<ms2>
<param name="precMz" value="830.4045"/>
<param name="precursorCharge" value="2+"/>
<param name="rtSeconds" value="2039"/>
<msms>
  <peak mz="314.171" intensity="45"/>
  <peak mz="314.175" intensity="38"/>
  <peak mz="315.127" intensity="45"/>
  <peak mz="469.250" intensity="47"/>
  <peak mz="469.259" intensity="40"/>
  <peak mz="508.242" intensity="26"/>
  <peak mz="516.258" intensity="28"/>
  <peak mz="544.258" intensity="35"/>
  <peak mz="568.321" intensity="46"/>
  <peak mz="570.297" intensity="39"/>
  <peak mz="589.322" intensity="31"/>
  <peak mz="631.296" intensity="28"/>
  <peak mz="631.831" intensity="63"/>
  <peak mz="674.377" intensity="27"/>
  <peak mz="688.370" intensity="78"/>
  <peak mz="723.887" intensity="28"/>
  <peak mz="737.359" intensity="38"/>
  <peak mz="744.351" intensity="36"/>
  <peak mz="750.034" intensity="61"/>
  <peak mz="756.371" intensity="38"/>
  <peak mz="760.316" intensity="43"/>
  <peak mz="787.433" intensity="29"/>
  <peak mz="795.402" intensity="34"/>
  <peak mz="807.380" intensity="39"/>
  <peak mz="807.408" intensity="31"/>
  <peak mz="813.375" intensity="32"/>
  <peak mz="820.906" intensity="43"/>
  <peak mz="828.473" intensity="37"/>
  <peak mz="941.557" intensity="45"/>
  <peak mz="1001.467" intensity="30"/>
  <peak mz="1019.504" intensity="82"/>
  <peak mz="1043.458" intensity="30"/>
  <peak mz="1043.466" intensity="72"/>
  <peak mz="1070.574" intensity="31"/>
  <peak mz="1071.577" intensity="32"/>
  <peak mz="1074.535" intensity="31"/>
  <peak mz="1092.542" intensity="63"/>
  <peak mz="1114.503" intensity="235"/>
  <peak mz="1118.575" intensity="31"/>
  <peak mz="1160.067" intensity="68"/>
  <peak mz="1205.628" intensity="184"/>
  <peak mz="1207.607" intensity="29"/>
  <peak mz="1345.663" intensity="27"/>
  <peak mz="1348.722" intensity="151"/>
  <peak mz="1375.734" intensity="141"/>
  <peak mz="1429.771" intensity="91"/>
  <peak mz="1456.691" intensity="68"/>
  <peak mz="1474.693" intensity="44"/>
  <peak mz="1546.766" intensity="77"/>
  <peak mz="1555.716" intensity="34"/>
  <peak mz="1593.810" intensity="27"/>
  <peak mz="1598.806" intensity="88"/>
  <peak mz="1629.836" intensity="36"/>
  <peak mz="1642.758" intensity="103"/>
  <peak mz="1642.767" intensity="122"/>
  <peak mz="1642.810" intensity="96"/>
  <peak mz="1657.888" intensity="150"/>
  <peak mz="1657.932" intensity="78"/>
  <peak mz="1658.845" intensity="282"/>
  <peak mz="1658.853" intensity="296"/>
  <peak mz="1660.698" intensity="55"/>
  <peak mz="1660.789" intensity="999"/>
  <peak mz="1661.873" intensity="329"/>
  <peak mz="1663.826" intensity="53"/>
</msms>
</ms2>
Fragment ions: 315.127 = b(3), 469.250 = y(4), 568.321 = y(5), 828.473 = y(7), 941.557 = y(8), 1345.663 = y(11), 1456.691 = y(12)-H2O, 1474.693 = y(12)
Possible sequences:
1. NAEC[Carbamidomethyl]DELLFVHQGK - 90%
Calculated mass: 1658.7723 Da
Error: +13.4 ppm
Matched intensity: 7%
Bonds covered: 6 of 13
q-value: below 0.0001

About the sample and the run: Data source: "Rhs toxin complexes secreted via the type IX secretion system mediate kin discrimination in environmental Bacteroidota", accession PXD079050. Sample origin: Chryseobacterium nematophagum. Protein digestion was performed with trypsin. Data acquired on timsTOF HT.